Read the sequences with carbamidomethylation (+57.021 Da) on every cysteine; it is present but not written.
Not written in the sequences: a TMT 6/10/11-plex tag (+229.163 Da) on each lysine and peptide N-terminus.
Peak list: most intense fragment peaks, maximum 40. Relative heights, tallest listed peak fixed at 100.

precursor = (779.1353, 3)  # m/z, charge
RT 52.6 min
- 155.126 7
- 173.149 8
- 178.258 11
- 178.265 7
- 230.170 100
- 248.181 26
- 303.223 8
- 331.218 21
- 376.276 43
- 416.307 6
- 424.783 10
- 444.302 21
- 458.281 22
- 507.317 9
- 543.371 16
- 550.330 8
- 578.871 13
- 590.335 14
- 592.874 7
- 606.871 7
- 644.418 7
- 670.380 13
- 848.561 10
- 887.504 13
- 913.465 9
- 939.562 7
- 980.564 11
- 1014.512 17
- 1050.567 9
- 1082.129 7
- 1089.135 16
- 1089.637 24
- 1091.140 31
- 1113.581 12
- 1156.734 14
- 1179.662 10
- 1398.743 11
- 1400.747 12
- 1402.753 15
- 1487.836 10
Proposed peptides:
#1 LDIKLDSEDKDK - very likely, 90%
Calculated monoisotopic mass: 2334.3818 Da
Error: +1.0 ppm
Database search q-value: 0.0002
Observed mass: 2334.384 Da
Ions assigned:
m/z 376.276: y1+
m/z 848.561: y3+
m/z 424.783: y3++
m/z 1179.662: y6+
m/z 590.335: y6++
m/z 939.562: y10++
m/z 458.281: b2+
m/z 1156.734: b6+
m/z 578.871: b6++
m/z 1487.836: b9+
m/z 980.564: b11++
m/z 543.371: a3+
m/z 230.170: intact tag
Likely also present: TVITNEYMK, 2+, precursor 778.94. Ions: y2+ 507.317, b4+ 644.418, y3+ 670.380, b6+ 887.504, y5+ 913.465, y6+ 1014.512, b7+ 1050.567

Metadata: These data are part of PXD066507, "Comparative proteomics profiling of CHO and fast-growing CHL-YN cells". Species of origin: Cricetulus griseus. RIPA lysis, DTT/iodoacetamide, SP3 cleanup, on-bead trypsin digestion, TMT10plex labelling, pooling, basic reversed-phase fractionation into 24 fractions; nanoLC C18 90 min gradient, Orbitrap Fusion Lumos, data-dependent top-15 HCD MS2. Sample conditions: tmt channels: CHO-K1-IgG cells, CHL-YN-IgG cells, lung tissue (triplicates); fraction: 12. For digestion, trypsin was used. Instrument: Orbitrap Fusion Lumos; fragmentation: HCD.